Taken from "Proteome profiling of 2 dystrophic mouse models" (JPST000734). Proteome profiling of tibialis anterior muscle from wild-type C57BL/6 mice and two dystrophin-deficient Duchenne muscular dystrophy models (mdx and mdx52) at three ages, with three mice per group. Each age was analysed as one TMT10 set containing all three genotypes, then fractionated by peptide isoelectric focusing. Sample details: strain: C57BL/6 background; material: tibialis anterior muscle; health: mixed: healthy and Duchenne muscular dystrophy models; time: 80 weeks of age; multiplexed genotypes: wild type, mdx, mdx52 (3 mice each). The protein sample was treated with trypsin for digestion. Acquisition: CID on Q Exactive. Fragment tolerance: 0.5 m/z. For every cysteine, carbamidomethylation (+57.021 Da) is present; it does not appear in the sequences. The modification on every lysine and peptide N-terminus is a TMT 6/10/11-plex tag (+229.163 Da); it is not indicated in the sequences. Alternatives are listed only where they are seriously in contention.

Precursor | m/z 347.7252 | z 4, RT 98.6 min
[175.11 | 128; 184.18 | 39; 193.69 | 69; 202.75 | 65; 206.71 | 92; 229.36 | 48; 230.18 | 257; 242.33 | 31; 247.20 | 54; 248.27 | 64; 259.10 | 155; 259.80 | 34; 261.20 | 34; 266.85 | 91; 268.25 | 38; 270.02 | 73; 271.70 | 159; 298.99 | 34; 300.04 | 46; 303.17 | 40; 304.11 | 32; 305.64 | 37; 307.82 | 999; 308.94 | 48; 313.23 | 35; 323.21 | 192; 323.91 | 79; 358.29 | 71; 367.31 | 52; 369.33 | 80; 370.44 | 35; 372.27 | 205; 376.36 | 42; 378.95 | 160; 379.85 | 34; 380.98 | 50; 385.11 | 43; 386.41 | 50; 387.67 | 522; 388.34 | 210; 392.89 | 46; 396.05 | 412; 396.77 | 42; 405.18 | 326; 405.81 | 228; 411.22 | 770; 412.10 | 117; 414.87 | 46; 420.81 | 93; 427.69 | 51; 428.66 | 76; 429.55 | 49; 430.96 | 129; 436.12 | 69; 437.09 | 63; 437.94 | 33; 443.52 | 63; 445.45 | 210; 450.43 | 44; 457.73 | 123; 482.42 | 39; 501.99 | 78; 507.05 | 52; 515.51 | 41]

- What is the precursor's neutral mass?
  1386.872 Da, obtained as 4 × (m/z − 1.00728).

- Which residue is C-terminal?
  R, arginine.

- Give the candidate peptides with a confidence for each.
  RLDELKR (confident)

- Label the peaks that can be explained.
  175.11: y1+ | 259.10: y4+++ | 266.85: y2++ | 307.82: b3++ | 323.21: y3++ | 372.27: b4++ | 387.67: y4++ | 445.45: y5++

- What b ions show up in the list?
  b3 and b4.